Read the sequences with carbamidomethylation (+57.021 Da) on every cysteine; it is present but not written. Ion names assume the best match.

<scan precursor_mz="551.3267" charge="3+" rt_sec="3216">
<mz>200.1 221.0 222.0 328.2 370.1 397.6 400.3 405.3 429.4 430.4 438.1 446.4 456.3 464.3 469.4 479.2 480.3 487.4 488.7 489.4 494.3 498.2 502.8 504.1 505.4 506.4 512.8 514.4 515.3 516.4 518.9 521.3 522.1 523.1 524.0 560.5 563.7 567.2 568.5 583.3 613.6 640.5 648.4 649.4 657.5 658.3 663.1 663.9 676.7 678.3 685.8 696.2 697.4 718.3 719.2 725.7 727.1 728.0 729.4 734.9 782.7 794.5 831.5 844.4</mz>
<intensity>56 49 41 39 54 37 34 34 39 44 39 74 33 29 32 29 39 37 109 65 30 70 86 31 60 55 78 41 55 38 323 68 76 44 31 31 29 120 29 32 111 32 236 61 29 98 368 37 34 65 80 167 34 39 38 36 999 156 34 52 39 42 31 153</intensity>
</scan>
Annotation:
b2+	200.1
b3+	328.2
y4+	464.3
b9++	502.8
b5+	583.3
y11++	613.6
y6+	648.4
y6+ M+1	649.4
y12++	663.1
y13++	727.1
b7+	794.5
Candidate peptides:
  AQQVRPNPILAGFLK [confident, 99%]
Formula: C76H126N22O19
Monoisotopic mass: 1650.9570 Da
Mass error: +0.8 ppm
Intensity explained: 40%
Bond coverage: 7 of 14
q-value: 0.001
Protein match: ATP-dependent DEAD/H RNA helicase (TCDM_00363, V5DU12)
Location: 453-467
Protein's organism: Trypanosoma cruzi
Residues whose order the peaks leave open: A1-Q2, P6-N7, P8-I9, L10-A11, G12-K15

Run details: organism=Trypanosoma cruzi Dm28c. The sample: strain: Dm28c; genotype: wild type. Proteolysis was carried out with trypsin. Acquired on LTQ Orbitrap XL ETD. Low-resolution MS/MS; allow 0.5 m/z on fragment masses.